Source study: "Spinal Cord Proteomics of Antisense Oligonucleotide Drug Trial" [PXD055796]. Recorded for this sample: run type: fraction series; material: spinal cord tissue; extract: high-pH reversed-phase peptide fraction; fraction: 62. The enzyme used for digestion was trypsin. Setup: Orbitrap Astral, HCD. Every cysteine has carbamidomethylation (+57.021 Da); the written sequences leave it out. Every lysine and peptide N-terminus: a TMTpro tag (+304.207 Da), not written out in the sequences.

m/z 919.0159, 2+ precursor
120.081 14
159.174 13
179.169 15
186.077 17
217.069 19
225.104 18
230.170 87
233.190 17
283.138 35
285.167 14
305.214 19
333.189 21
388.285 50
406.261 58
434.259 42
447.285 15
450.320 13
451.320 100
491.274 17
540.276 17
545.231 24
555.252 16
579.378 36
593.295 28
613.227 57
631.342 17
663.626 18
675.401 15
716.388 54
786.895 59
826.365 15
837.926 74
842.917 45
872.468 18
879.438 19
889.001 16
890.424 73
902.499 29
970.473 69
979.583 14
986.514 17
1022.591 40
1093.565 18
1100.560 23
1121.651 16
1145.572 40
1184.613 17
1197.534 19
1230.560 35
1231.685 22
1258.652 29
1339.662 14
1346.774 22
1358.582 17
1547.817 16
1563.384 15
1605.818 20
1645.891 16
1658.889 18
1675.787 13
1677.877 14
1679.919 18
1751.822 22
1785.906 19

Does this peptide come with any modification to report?
No, none to report.

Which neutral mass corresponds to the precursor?
1836.017 Da, from (m/z − 1.00728) × 2.

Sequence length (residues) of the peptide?
Its length is 11 residues.

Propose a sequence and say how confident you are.
EGPQVSENLQK
How sure: very high

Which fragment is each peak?
283.138 → internal GPQ
305.214 → whole tag
406.261 → a1
434.259 → b1
451.320 → y1
491.274 → b2
579.378 → y2
716.388 → b4
902.499 → b6
1022.591 → y6
1121.651 → y7
1145.572 → b8
1231.685 → y8-H2O
1258.652 → b9
1346.774 → y9

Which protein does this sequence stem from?
Nuclear receptor coactivator 7 (NCOA7, Q8NI08), residues 532 to 542.